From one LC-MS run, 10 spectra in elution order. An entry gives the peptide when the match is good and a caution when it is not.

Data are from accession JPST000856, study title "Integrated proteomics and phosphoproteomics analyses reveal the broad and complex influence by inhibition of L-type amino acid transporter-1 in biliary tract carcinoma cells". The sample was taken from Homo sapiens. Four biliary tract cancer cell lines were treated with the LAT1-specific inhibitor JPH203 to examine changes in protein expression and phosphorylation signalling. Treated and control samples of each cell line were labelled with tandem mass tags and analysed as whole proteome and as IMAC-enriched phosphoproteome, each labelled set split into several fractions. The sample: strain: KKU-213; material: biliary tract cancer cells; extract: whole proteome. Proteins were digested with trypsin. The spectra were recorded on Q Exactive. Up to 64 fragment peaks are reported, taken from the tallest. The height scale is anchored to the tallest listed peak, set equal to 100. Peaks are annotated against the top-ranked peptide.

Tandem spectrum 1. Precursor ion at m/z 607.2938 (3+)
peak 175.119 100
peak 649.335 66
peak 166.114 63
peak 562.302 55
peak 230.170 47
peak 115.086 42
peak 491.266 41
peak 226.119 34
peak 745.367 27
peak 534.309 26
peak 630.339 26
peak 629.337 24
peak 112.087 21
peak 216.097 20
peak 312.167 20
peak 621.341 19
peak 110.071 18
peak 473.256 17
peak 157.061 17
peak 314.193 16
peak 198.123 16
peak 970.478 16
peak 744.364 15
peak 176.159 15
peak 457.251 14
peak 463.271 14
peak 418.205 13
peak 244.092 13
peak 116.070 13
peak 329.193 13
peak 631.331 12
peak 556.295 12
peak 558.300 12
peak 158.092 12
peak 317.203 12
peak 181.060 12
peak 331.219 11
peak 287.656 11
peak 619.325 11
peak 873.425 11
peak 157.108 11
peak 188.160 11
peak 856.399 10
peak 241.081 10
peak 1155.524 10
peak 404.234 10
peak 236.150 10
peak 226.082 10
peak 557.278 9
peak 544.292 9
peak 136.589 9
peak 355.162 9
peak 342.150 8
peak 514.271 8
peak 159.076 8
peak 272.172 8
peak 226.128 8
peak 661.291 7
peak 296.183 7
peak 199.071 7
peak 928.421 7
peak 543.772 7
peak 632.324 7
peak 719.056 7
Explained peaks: 112.087 R-NH3 immonium, 157.108 y1-H2O+, 158.092 y1-NH3+, 159.076 int. SA, 166.114 y2++, 175.119 y1+, 198.123 int. PQ-CO, 216.097 int. QD-CO, 226.119 int. PQ, 230.170 cleaved tag, 244.092 int. QD, 287.656 y4++, 314.193 y2-NH3+, 317.203 b1+, 331.219 y2+, 355.162 int. PQE, 404.234 b2+, 463.271 a3+, 473.256 b3-H2O+, 491.266 b3+, 534.309 a4+, 544.292 b4-H2O+, 556.295 y4-H2O+, 557.278 y4-NH3+, 562.302 b4+, 621.341 a5+, 649.335 b5+, 928.421 y7-H2O+
Sequences that fit:
1. [TMT6plex]-SSSASPQEQDQDRR (0.90)
Share of listed intensity explained: 59%
Protein's organism: Homo sapiens

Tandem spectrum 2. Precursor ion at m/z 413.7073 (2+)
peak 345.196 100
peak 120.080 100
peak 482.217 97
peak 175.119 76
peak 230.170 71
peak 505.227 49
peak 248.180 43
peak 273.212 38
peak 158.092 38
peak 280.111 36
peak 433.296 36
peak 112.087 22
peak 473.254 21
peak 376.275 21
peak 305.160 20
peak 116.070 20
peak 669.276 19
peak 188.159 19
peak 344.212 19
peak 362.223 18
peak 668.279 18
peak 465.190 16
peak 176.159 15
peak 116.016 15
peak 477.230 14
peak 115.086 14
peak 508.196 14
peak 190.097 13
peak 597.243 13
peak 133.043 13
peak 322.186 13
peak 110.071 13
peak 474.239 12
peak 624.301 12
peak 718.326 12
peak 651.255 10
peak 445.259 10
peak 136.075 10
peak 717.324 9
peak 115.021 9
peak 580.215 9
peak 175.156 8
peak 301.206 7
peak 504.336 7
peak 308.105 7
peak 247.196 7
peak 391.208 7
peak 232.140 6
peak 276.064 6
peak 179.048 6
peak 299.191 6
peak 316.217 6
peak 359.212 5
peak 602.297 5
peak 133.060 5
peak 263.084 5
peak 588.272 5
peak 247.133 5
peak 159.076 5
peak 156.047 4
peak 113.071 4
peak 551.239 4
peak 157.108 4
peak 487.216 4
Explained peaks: none made
Sequences that fit: no reliable match

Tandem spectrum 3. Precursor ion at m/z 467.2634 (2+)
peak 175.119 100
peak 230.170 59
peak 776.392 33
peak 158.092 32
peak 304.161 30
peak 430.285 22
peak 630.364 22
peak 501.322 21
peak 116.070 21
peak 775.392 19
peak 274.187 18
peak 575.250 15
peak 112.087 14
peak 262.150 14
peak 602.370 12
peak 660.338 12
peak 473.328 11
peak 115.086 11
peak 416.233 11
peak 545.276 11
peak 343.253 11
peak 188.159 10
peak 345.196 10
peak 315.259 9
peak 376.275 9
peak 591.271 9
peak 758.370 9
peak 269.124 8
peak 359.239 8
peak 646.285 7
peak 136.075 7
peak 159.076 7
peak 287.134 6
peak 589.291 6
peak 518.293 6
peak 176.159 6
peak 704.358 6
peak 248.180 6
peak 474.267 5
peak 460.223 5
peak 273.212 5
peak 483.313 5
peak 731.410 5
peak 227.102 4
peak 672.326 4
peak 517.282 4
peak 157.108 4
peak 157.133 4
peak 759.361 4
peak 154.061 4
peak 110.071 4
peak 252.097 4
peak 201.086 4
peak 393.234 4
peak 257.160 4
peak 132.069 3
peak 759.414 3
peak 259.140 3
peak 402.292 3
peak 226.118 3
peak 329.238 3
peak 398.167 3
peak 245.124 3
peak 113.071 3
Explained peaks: none made
Sequences that fit: not identified

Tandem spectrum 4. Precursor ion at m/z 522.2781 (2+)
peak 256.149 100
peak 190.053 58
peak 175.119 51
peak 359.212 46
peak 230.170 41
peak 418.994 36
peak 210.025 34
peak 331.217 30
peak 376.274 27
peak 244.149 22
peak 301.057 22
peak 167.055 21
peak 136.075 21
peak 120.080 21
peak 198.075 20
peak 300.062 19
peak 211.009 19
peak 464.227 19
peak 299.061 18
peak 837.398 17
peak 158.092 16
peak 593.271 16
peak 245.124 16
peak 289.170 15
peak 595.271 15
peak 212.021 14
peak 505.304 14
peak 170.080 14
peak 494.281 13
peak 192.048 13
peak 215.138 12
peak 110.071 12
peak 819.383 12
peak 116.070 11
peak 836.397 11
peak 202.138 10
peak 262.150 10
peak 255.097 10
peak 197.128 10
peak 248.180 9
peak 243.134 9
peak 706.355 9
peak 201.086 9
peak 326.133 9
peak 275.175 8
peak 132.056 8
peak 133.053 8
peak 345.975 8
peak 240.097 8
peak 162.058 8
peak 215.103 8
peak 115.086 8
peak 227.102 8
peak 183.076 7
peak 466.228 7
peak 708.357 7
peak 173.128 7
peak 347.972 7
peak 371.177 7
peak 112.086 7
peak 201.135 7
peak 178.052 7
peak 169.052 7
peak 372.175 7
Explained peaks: none made
Sequences that fit: unassigned

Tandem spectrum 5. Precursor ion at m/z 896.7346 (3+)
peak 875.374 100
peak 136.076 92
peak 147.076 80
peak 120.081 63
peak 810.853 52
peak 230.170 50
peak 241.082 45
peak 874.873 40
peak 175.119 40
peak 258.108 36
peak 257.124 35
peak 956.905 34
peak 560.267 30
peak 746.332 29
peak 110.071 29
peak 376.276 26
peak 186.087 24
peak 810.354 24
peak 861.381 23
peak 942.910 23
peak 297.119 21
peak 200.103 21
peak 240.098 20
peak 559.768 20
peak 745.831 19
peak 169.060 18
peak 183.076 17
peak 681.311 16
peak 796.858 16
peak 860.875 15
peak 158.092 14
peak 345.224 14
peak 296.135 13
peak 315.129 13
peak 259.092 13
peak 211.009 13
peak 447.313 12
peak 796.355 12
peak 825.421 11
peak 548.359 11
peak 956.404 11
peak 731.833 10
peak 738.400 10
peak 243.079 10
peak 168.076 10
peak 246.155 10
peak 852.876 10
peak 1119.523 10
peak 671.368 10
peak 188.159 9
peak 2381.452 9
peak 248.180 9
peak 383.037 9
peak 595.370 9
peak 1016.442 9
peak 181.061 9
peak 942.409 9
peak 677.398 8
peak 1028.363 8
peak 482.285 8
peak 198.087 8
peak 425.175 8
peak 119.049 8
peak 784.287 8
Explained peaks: 120.081 F immonium, 136.076 Y immonium, 147.076 y1+, 230.170 cleaved tag, 257.124 y2-H2O+, 258.108 y2-NH3+, 315.129 y3-NH3+, 559.768 b8++, 671.368 b4-NH3+, 681.311 b10++, 745.831 b11++, 746.332 b11++ isotope, 810.354 b12++, 874.873 b13++, 956.404 b14++
Sequences that fit:
1. [TMT6plex]-SSQREEGDNEEEEYFVAQGQQ (0.90)
Share of listed intensity explained: 38%
Protein's organism: Homo sapiens

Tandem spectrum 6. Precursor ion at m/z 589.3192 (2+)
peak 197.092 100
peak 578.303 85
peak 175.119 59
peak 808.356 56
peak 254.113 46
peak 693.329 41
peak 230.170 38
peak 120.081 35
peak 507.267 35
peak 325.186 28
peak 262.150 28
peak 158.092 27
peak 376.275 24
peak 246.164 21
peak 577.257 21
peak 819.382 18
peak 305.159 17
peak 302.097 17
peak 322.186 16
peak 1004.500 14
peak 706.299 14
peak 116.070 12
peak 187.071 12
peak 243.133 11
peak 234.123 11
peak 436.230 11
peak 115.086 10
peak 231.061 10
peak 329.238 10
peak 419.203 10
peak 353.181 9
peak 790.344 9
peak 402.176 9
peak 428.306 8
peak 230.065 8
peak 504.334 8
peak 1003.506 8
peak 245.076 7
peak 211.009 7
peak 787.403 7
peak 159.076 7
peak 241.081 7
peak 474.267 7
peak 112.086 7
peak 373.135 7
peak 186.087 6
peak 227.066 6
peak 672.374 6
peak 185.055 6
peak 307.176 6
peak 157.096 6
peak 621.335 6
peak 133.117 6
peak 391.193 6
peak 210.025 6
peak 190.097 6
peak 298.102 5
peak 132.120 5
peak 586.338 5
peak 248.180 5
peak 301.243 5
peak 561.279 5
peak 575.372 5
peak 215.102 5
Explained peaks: none made
Sequences that fit: no confident match

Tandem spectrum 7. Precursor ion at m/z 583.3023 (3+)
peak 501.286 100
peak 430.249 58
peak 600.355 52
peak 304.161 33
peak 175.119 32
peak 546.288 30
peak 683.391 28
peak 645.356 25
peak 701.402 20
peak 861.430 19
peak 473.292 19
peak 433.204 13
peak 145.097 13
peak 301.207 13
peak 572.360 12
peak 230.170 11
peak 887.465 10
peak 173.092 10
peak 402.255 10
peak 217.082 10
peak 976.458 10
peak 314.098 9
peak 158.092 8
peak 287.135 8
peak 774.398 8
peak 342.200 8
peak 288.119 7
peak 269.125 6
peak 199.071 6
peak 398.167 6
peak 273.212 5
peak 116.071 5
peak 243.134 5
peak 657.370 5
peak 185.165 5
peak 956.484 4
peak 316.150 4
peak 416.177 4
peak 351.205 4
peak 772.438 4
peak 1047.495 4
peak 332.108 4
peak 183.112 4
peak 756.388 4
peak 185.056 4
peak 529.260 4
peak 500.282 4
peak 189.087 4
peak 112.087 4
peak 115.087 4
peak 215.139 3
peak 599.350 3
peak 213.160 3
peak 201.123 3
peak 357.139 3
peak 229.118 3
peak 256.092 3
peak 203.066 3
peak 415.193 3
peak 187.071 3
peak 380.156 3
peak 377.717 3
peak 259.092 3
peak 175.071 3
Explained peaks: none made
Sequences that fit: no confident match

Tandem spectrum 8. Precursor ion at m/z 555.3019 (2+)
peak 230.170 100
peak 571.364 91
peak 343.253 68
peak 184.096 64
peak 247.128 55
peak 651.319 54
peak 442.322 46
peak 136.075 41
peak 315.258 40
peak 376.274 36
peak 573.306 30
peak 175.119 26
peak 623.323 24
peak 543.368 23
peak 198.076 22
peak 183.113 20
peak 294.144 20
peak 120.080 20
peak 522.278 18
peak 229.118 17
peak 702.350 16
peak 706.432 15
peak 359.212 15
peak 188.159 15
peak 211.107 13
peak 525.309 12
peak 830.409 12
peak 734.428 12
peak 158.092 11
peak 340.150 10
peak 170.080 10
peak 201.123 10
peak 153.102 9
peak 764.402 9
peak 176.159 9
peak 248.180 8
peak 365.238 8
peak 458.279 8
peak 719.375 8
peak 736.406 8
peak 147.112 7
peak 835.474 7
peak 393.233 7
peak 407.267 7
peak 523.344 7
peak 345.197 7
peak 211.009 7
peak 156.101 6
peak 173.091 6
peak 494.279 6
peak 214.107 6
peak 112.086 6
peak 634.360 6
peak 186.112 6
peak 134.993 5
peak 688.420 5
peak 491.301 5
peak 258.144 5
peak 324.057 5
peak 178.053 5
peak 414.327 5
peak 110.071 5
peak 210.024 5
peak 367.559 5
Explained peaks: none made
Sequences that fit: unknown

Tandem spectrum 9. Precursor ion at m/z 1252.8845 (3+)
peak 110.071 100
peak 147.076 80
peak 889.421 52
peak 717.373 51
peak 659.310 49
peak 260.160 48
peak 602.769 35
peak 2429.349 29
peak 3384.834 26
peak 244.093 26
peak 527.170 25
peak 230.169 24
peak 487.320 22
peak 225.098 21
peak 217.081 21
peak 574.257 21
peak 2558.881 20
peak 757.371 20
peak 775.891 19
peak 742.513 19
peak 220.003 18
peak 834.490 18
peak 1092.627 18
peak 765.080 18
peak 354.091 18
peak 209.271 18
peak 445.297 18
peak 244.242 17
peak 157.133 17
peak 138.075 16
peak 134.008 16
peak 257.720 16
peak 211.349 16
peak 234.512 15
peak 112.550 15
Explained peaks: 110.071 H immonium, 147.076 y1+, 217.081 int. SE, 225.098 int. HS, 230.169 cleaved tag, 244.093 int. QD, 260.160 y2+, 487.320 b2+, 574.257 b8++, 602.769 b9++, 659.310 b10++, 717.373 b4+, 757.371 b5-NH3+, 889.421 b6+
Sequences that fit:
1. [TMT6plex]-TRDDGDEEGLLTHSEEELEHSQDTDADDGALQ (0.90)
Share of listed intensity explained: 59%
Protein's organism: Homo sapiens

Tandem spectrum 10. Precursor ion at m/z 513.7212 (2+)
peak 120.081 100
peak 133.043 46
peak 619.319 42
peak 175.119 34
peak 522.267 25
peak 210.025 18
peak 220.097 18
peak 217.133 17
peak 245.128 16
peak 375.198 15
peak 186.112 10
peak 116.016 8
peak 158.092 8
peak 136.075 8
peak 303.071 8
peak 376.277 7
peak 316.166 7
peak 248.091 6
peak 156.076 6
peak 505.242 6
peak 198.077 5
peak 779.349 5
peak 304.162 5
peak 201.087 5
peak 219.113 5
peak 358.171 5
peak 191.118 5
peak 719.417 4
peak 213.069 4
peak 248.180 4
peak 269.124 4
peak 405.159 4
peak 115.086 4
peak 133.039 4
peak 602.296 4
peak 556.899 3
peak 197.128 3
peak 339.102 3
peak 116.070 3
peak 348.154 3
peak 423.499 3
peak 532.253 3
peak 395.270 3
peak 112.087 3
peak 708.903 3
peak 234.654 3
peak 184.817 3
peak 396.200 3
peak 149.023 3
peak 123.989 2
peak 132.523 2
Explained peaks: none made
Sequences that fit: no reliable match